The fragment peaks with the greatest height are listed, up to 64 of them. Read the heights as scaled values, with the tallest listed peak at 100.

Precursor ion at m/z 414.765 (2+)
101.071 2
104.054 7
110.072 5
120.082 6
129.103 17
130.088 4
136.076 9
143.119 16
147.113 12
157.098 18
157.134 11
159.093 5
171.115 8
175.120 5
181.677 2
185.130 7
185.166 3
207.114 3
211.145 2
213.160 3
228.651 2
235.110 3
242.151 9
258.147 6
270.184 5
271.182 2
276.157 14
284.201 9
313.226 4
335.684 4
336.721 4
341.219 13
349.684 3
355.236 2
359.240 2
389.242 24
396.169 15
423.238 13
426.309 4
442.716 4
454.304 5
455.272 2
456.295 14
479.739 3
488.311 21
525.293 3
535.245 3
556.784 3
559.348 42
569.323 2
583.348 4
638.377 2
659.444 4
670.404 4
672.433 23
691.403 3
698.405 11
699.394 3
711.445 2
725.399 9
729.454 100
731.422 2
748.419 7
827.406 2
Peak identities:
- 129.103: a2
- 130.088: y1-NH3
- 143.119: internal GL-CO
- 147.113: y1
- 157.098: b2
- 157.134: internal LA-CO
- 171.115: internal GL
- 185.130: internal LA
- 185.166: internal VL-CO
- 213.160: internal VL
- 242.151: internal GLA
- 258.147: y2-H2O
- 270.184: b3
- 276.157: y2
- 284.201: internal LAV
- 313.226: a4
- 336.721: y6++
- 341.219: b4
- 389.242: y3
- 488.311: y4
- 559.348: y5
- 672.433: y6
- 711.445: y7-H2O
- 729.454: y7
Top candidate: VGLAVLEK, 99%
Elemental formula: C38H69N9O11
Calculated mass: 827.5117 Da
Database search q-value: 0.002
From protein: Thiamine-monophosphate kinase (thiL, A0A4P6HK76)
Residues: 170-177
Neutral mass: 827.515 Da
Order taken from the database: none

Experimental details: Sample conditions: material: cells; genotype: wild type; treatment: electron donor: methanol; dose: 20 mM; medium: sulfate basal medium with cobalt and vitamin B12; time: mid-exponential phase. Digest: trypsin. Peptides were fragmented with HCD and the spectra were recorded on Orbitrap Exploris 480.